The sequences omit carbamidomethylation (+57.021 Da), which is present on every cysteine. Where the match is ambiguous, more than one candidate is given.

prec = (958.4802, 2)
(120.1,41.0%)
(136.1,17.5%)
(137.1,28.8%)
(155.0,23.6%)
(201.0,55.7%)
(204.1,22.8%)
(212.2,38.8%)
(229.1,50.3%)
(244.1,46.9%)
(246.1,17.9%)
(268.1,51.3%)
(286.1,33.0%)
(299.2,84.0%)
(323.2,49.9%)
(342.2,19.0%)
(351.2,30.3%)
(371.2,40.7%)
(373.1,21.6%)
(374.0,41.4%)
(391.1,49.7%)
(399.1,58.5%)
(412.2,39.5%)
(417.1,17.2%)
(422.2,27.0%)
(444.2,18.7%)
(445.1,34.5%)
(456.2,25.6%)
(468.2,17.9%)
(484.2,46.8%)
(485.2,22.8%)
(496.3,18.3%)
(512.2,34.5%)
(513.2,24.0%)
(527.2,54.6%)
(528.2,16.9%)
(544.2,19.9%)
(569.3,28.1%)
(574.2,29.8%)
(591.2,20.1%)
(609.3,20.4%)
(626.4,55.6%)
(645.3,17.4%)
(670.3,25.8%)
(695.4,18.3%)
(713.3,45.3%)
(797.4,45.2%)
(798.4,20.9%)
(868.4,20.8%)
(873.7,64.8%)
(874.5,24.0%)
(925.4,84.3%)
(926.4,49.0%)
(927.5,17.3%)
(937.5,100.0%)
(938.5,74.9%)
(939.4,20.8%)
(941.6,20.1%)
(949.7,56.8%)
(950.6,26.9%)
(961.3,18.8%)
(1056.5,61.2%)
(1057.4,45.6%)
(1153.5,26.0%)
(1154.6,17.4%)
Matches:
* LGPMLNSFMGAGNVDISGK[+8.0142] | 0.99
PTMs: a heavy SILAC label on K19
Molecular formula: C76[13C]6H134N20[15N]2O26S2
Precursor mass error: +1.8 ppm
Matched intensity: 50%
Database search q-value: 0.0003
Source protein: ATPase GET3 (GET3, Q12154)
Protein positions: 197-215
Residues the ladder does not order: L1-G2, N6-S7, G12-N13
Peak labels: 155.0 is y(1); 212.2 is y(2); 299.2 is y(3); 412.2 is y(4); 527.2 is y(5); 626.4 is y(6); 797.4 is y(8); 868.4 is y(9); 925.4 is y(10); 1056.5 is y(11); 873.7 is y(17)++; 268.1 is b(3); 399.1 is b(4); 512.2 is b(5); 713.3 is b(7); 137.1 is y(1)-H2O; 695.4 is b(7)-H2O; 371.2 is a(4); 484.2 is a(5); 609.3 is b(6)-NH3 or y(6)-NH3; 949.7 is p-H2O++; 120.1 is F immonium; 528.2 is y(5) isotope; 798.4 is y(8) isotope; 926.4 is y(10) isotope; 1057.4 is y(11) isotope

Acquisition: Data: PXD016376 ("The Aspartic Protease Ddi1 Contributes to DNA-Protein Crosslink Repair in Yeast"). The material is from Saccharomyces cerevisiae. The sample: material: chromatin fraction. Digestion enzyme: trypsin. Note that the data were acquired on Orbitrap Fusion with HCD fragmentation. Fragments were measured at unit resolution, so match them within 0.5 m/z.